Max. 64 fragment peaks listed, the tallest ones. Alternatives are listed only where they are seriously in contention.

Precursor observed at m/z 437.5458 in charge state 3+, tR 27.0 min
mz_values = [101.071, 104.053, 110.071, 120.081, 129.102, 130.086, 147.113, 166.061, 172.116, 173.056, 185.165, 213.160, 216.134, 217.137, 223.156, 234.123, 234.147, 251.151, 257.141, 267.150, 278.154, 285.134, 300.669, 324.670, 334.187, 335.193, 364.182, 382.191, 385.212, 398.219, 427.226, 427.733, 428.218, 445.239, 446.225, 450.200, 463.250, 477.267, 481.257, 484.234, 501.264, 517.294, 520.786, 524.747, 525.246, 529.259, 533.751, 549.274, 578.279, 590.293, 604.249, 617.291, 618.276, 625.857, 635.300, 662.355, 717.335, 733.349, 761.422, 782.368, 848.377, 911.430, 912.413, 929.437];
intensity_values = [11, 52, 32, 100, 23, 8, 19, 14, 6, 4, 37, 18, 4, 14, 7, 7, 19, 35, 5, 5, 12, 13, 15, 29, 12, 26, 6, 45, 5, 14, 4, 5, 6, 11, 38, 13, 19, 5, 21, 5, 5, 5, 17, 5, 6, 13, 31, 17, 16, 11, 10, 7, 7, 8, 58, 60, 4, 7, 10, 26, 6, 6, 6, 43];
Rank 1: MIHFFGDQTSK - 99%
Elemental formula: C59H87N15O17S; Theoretical neutral mass: 1309.6125 Da; Error: +2.3 ppm; Matched intensity: 68%; Protein's organism: Cellulophaga lytica
Ion assignments:
- 147.113: y1
- 234.147: y2
- 335.193: y3
- 463.250: y4
- 578.279: y5
- 635.300: y6
- 782.368: y7
- 929.437: y8
- 533.751: y9++
- 590.293: y10++
- 382.191: b3
- 529.259: b4
- 733.349: b6
- 848.377: b7
- 129.102: y1-H2O
- 130.086: y1-NH3
- 216.134: y2-H2O
- 445.239: y4-H2O
- 446.225: y4-NH3
- 617.291: y6-H2O
- 618.276: y6-NH3
- 911.430: y8-H2O
- 912.413: y8-NH3
- 524.747: y9-H2O++
- 364.182: b3-H2O
- 217.137: a2
- 501.264: a4
- 173.056: internal-GD
- 223.156: internal-IH-CO
- 251.151: internal-IH
- 257.141: internal-HF-CO
- 285.134: internal-HF
- 398.219: internal-IHF
- 101.071: imm(Q)
- 104.053: imm(M)
- 110.071: imm(H)
- 120.081: imm(F)
- 525.246: y9-H2O++ M+1

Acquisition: Species in the dataset: Cellulophaga lytica and Pseudosulfitobacter pseudonitzschiae. Enzyme: trypsin. Which instrument and fragmentation? Orbitrap Exploris 480 and HCD.